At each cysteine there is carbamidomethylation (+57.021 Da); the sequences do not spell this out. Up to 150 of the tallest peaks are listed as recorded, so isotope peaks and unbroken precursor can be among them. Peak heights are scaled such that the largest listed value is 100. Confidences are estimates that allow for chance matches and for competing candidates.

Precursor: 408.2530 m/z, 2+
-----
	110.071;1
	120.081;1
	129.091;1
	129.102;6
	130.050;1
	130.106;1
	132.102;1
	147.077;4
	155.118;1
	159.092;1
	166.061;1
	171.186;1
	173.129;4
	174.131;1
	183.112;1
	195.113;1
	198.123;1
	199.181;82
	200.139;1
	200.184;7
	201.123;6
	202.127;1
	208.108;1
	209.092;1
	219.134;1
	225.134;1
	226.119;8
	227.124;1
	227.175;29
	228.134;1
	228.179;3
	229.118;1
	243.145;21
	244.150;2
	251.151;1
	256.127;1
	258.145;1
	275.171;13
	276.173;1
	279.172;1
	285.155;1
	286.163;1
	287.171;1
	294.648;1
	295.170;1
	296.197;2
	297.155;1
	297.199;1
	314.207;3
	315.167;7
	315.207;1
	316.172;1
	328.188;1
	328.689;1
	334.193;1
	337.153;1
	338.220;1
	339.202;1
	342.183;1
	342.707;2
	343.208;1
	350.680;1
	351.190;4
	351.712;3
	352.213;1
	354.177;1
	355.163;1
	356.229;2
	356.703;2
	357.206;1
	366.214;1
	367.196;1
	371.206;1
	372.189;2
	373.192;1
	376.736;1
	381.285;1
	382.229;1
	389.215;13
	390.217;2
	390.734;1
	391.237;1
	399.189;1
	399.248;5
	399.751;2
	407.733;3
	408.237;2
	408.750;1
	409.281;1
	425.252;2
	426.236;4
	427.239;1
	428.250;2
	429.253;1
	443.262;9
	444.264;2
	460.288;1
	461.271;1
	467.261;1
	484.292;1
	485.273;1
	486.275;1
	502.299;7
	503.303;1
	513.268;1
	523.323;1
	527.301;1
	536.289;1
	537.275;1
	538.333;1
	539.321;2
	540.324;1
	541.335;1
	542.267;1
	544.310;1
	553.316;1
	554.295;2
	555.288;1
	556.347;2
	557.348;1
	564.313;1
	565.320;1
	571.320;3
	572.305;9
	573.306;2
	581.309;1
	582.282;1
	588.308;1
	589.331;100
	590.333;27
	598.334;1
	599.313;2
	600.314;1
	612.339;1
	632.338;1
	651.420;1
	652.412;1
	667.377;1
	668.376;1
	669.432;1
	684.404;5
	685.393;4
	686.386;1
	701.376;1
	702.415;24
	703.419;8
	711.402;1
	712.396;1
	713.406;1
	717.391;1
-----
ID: ILSLNKQ [0.99]
Modified residues: none | Calculated mass: 814.4913 Da | Mass error: +0.2 ppm | Explained intensity: 84%
Ion assignments: 130.050 y1-NH3; 147.077 y1; 173.129 internal LS-CO; 174.131 internal LS-CO iso1; 183.112 internal LS-H2O; 199.181 a2; 200.139 internal LN-CO; 200.184 a2 iso1; 201.123 internal LS; 202.127 internal LS iso1; 227.175 b2; 228.134 internal LN; 228.179 b2 iso1; 243.145 internal NK; 244.150 internal NK iso1; 258.145 y2-NH3; 275.171 y2; 276.173 y2 iso1; 286.163 y5-H2O++; 295.170 y5++; 296.197 b3-H2O; 297.155 internal SLN-H2O; 297.199 b3-H2O iso1; 314.207 b3; 315.167 internal SLN; 316.172 internal SLN iso1; 342.707 y6-H2O++; 343.208 y6-H2O++ iso1; 351.712 y6++; 352.213 y6++ iso1; 356.229 internal LNK; 371.206 y3-H2O; 372.189 y3-NH3; 373.192 y3-NH3 iso1; 389.215 y3; 390.217 y3 iso1; 399.248 prec-H2O++; 399.751 prec-H2O++ iso1; 428.250 internal LSLN; 429.253 internal LSLN iso1; 443.262 internal SLNK; 444.264 internal SLNK iso1; 484.292 y4-H2O; 485.273 y4-NH3; 486.275 y4-NH3 iso1; 502.299 y4; 503.303 y4 iso1; 523.323 b5-H2O; 541.335 b5; 571.320 y5-H2O; 572.305 y5-NH3; 573.306 y5-NH3 iso1; 589.331 y5; 590.333 y5 iso1; 651.420 b6-H2O; 669.432 b6; 684.404 y6-H2O; 685.393 y6-NH3; 702.415 y6; 703.419 y6 iso1

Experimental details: The sample: run type: standard. Precursor fragmentation: HCD. Origin: chemical peptide synthesis.